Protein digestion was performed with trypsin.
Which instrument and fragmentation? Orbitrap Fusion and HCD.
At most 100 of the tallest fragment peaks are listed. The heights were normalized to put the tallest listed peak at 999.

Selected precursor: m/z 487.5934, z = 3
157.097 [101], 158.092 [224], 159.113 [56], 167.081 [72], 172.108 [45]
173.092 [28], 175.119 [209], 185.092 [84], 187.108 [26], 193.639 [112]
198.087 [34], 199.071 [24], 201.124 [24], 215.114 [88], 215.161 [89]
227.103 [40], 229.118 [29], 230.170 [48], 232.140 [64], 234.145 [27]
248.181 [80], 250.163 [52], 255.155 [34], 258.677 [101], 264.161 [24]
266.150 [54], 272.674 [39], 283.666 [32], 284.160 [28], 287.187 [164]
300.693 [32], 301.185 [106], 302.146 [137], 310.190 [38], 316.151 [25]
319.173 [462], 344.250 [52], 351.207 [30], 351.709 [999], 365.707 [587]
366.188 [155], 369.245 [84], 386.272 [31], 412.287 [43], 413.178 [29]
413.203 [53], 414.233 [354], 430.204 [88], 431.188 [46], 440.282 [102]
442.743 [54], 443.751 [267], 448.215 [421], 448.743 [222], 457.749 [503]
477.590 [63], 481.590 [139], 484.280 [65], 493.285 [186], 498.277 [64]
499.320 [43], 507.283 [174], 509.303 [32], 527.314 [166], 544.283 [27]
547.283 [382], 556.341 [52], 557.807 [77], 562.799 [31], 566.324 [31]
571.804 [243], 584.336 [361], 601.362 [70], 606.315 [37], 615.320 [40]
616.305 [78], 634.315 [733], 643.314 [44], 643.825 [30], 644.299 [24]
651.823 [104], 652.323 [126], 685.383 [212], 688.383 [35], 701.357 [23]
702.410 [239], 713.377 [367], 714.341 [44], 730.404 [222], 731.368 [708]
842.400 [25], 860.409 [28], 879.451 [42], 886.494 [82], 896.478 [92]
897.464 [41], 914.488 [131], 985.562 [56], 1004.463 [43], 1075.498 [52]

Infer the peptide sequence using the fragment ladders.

The precursor's neutral mass is 1459.758 Da, given m/z 487.5934 and charge 3+.

y series read C-terminus first; origin at water plus a proton (19.018):
y1 175.119: +156.101 = R
y2 232.140: +57.021 = G
y3 319.173: +87.033 = S
y4 448.215: +129.042 = E
y5 547.283: +99.068 = V
y6 634.315: +87.032 = S
y7 731.368: +97.053 = P
y8 860.409: +129.041 = E
y10 1004.463: +144.054 = a gap that may be G + S (this step gives no order)
y11 1075.498: +71.035 = A
Last y ion to whole peptide (MH+): 385.27 = R with the terminal +229.16

b ions, from the N-terminus, starting at a proton (1.007):
b1 386.272: +385.265 = R with the terminal +229.16
b? 601.362: +215.090 = a gap that may be N + T, or Q + S (this step gives no order)
b? 730.404: +129.042 = E
b? 914.488: +184.084 = a gap that may be P + S (this step gives no order)

Combined: [+229.1629]-RA<144.054>EPSVESGR. These steps give only the mass of each gap.

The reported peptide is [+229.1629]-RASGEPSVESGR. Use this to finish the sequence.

144.054 = SG (calculated 144.053)
Its calculated mass is 1459.758 Da, and the precursor gives 1459.758.

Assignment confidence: 99%
Explained peaks:
| m/z | ion |
|---|---|
| 157.097 | int(PS-CO) |
| 158.092 | y1-NH3 |
| 159.113 | int(SV-CO) |
| 167.081 | int(PS-H2O) |
| 175.119 | y1 |
| 185.092 | int(PS) |
| 187.108 | int(SV) |
| 193.639 | b1²⁺ |
| 201.124 | int(VE-CO) |
| 215.114 | y2-NH3 |
| 227.103 | int(EP) |
| 229.118 | int(VE) |
| 230.170 | whole tag |
| 232.140 | y2 |
| 264.161 | b3-NH3²⁺ |
| 266.150 | int(PSV-H2O) |
| 272.674 | b3²⁺ |
| 284.160 | int(PSV) |
| 301.185 | b4²⁺ |
| 302.146 | y3-NH3 |
| 316.151 | int(SVE) |
| 319.173 | y3 |
| 365.707 | b5²⁺ |
| 366.188 | y7²⁺ |
| 386.272 | b1 |
| 413.203 | int(EPSV) |
| 414.233 | b6²⁺ |
| 430.204 | y4-H2O |
| 431.188 | y4-NH3 |
| 440.282 | b2-NH3 |
| 448.215 | y4 |
| 448.743 | b7-H2O²⁺ |
| 457.749 | b7²⁺ |
| 481.590 | precursor-H2O³⁺ |
| 498.277 | b8-H2O²⁺ |
| 507.283 | b8²⁺ |
| 527.314 | b3-NH3 |
| 547.283 | y5 |
| 562.799 | b9-H2O²⁺ |
| 571.804 | b9²⁺ |
| 584.336 | b4-NH3 |
| 601.362 | b4 |
| 606.315 | b10-H2O²⁺ |
| 615.320 | b10²⁺ |
| 616.305 | y6-H2O |
| 634.315 | y6 |
| 643.825 | b11²⁺ |
| 702.410 | a5 |
| 713.377 | b5-NH3 |
| 714.341 | y7-NH3 |
| 730.404 | b5 |
| 731.368 | y7 |
| 842.400 | y8-H2O |
| 860.409 | y8 |
| 886.494 | a7 |
| 896.478 | b7-H2O |
| 897.464 | b7-NH3 |
| 914.488 | b7 |
| 1004.463 | y10 |
| 1075.498 | y11 |